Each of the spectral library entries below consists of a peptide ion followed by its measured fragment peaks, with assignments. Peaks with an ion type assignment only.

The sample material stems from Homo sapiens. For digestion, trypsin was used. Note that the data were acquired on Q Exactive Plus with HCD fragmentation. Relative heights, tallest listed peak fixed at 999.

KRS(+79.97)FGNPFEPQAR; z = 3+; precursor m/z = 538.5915
101.071 34 imm. Q
102.055 134 imm. E
112.087 80 imm. R-NH3
120.081 175 imm. F
157.108 23 y1-H2O
175.119 274 y1
198.123 31 int(PQ-CO)
217.134 311 int(PF-CO)
226.118 168 int(PQ)
236.138 89 y4^2+
245.128 130 int(PF)
246.155 122 y2
268.177 33 b2-NH3
279.661 28 b5-H3PO4^2+
297.156 84 int(PQA)
336.681 20 b6-H3PO4^2+
357.188 26 y3-NH3
374.171 30 int(PFE)
374.215 24 y3
377.155 138 b6-NH3^2+
385.208 103 b7-H3PO4^2+
385.669 119 b6^2+
422.718 40 y7^2+
434.198 106 b7^2+
454.242 114 y4-NH3
471.267 999 y4
558.315 24 b5-H3PO4
572.250 33 b9^2+
582.295 105 y5-H2O
600.311 386 y5
672.356 181 b6-H3PO4
747.381 159 y6
753.308 111 b6-NH3
770.336 136 b6
844.431 169 y7
Match confidence: very strong, 99%

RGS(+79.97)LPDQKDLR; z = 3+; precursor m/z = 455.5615
101.071 76 imm. Q
112.087 99 imm. R-NH3
129.112 37 a1
157.108 40 y1-H2O
158.092 38 y1-NH3
175.119 377 y1
213.087 153 int(PD)
214.130 132 b2
257.652 44 y4-NH3^2+
271.175 39 y2-NH3
283.151 160 b3-H3PO4
288.203 999 y2
321.191 441 y5-H2O^2+
321.682 588 y5-NH3^2+
330.194 24 y5^2+
396.236 718 b4-H3PO4
403.230 338 y3
422.905 199 parent-H3PO4^3+
436.236 78 y7^2+
490.251 148 b9-H3PO4^2+
531.327 135 y4
608.315 497 b6-H3PO4
642.357 41 y5-NH3
659.378 110 y5
706.291 97 b6
736.372 47 b7-H3PO4
774.404 104 y6
871.458 23 y7
Match confidence: very strong, 99%